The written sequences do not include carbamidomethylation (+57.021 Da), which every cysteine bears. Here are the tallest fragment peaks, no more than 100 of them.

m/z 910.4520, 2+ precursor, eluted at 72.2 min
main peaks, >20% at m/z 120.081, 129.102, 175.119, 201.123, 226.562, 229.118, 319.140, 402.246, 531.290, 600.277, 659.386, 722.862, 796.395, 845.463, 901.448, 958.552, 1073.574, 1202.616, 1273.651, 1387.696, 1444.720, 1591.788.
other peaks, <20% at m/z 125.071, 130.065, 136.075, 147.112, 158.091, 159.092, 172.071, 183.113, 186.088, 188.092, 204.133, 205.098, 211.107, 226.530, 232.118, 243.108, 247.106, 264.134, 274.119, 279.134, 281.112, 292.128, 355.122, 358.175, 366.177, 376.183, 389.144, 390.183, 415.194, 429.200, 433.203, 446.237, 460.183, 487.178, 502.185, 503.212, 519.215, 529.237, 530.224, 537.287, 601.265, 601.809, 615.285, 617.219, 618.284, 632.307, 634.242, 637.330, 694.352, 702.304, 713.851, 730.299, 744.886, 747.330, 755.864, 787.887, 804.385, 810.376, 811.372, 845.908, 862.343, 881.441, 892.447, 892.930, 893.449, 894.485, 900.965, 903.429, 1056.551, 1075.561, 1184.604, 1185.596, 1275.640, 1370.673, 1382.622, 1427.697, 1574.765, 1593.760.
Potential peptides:
1. EVFGNAEDIWKEGGIR (99%)
Mods: none | Formula: C81H122N22O26 | Calculated monoisotopic mass: 1818.8901 Da | Matched intensity: 74% | Bond coverage: 12 of 15 | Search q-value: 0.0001 | Protein's organism: Fervidobacterium pennivorans | Precursor neutral mass: 1818.889 Da
Peak identities: 175.119 y1, 402.246 y4, 531.290 y5, 659.386 y6, 845.463 y7, 958.552 y8, 1073.574 y9, 537.287 y9(2+), 1202.616 y10, 601.809 y10(2+), 1273.651 y11, 637.330 y11(2+), 1387.696 y12, 694.352 y12(2+), 1444.720 y13, 722.862 y13(2+), 1591.788 y14, 796.395 y14(2+), 229.118 b2, 376.183 b3, 433.203 b4, 618.284 b6, 747.330 b7, 158.091 y1-NH3, 1056.551 y9-NH3, 1184.604 y10-H2O, 1185.596 y10-NH3, 1370.673 y12-NH3, 1427.697 y13-NH3, 713.851 y13-H2O(2+), 1574.765 y14-NH3, 787.887 y14-NH3(2+), 211.107 b2-H2O, 358.175 b3-H2O, 415.194 b4-H2O, 529.237 b5-H2O, 530.224 b5-NH3, 600.277 b6-H2O, 601.265 b6-NH3, 730.299 b7-NH3, 201.123 a2, 901.448 prec-H2O(2+), 172.071 internal-GN, 186.088 internal-NA, 205.098 internal-FG, 243.108 internal-GNA, 319.140 internal-FGN, 429.200 internal-AEDI, 120.081 imm F, 159.092 imm W

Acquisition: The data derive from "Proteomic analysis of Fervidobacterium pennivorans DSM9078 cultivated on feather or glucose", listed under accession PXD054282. The sample was prepared from Fervidobacterium pennivorans DSM 9078. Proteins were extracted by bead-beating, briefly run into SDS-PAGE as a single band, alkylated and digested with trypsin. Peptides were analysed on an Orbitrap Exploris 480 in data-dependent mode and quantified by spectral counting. Peptides were produced with trypsin as the protease. MS used: Orbitrap Exploris 480.